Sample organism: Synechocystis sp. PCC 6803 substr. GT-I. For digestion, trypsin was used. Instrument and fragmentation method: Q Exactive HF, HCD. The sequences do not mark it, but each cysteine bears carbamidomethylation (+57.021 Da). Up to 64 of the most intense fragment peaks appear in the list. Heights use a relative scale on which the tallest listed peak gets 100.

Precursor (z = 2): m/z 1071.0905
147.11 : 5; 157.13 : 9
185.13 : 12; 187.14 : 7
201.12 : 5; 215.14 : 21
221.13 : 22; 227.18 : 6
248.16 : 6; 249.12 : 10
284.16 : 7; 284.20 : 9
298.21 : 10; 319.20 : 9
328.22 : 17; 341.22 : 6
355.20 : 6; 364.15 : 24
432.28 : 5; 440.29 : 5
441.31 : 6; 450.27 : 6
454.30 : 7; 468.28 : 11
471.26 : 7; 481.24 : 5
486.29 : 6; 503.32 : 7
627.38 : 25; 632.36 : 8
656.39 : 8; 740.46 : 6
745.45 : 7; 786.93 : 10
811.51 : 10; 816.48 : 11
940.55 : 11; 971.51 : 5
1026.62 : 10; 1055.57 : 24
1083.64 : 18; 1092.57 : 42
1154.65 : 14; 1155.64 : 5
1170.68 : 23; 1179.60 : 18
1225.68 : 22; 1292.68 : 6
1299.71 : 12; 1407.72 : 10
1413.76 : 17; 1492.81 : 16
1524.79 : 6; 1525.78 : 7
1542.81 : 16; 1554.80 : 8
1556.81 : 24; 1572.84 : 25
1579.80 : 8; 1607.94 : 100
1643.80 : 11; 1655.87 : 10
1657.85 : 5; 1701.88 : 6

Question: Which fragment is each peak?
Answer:
147.11,y1
248.16,y2
319.20,y3
432.28,y4
503.32,y5
632.36,y6
745.45,y7
816.48,y8
1026.62,y10
1083.64,y11
1170.68,y12
1299.71,y13
1413.76,y14
1542.81,y15
185.13,b2
298.21,b3
486.29,b5
971.51,b9
1524.79,y15-H2O
1525.78,y15-NH3
468.28,b5-H2O
157.13,a2
355.20,SGPI internal

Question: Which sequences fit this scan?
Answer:
* AILSTLQ(+0.98)NESGPIALEALATK, 90%
* AILSTLQN(+0.98)ESGPIALEALATK, 5%
These differ only in where the modification sits.

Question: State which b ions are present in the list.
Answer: b2, b3, b5 and b9.

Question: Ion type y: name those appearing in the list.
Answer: y1, y2, y3, y4, y5, y6, y7, y8, y10, y11, y12, y13, y14 and y15.

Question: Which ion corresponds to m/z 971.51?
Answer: Peak m/z 971.51 -> b9: the first 9 residues (AILSTLQNE), charge 1+.